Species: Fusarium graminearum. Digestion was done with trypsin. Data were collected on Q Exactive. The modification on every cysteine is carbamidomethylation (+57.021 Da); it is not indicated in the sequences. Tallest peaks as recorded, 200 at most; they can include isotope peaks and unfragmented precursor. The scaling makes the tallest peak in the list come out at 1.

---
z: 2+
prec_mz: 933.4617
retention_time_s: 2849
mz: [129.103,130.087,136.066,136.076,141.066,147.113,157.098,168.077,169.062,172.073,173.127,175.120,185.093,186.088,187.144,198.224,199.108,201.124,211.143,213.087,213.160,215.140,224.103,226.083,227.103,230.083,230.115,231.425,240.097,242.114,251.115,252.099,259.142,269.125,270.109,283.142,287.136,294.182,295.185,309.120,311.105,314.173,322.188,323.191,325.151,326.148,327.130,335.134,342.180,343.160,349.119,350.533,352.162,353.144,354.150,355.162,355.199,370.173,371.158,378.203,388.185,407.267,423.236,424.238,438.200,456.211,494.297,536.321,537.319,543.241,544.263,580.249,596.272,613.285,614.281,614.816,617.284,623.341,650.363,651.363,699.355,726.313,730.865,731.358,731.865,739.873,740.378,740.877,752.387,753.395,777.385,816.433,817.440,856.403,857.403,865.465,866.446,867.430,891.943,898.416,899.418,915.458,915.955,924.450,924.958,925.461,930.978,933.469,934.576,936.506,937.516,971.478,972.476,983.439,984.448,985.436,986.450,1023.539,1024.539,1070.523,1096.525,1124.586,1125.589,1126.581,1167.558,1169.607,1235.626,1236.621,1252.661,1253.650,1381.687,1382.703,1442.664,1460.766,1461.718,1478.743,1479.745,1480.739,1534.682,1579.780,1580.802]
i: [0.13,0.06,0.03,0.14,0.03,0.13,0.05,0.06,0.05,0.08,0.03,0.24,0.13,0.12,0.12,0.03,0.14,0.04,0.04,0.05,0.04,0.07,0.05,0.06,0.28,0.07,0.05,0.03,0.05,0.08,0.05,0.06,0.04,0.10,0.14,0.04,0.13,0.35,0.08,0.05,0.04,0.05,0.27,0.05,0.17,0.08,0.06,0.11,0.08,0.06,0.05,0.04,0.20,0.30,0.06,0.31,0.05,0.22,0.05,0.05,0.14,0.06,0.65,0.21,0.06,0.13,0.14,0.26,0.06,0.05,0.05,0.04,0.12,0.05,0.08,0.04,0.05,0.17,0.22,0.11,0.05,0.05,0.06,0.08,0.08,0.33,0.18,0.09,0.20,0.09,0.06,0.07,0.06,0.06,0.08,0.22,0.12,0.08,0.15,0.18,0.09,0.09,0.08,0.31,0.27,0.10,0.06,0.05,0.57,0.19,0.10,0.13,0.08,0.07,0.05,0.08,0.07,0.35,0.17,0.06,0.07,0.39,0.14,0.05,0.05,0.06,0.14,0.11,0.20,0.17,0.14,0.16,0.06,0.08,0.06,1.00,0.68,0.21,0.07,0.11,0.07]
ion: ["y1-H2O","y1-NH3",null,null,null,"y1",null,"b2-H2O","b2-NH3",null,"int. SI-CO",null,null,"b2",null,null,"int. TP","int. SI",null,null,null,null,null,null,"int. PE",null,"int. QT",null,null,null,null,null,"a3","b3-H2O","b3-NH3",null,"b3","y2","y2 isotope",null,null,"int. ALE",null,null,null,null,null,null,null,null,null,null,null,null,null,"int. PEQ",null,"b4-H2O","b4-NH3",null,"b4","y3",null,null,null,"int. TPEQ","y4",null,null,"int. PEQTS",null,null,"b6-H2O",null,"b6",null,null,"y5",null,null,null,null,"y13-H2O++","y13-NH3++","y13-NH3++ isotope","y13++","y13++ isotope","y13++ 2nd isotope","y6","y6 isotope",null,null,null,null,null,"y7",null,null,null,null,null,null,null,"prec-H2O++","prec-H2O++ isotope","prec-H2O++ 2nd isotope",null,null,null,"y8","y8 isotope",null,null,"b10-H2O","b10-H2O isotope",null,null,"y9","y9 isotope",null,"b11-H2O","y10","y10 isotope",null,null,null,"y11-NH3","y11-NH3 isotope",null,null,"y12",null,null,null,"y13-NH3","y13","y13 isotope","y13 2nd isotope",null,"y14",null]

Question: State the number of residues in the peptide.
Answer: Number of residues: 17.

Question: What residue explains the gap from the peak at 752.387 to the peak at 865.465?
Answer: The observed gap, 113.078, agrees with the residue mass of leucine or isoleucine (L/I), 113.084.

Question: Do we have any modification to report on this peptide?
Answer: No.

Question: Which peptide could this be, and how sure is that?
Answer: QGTTPEQTSALEESIFK (near certain)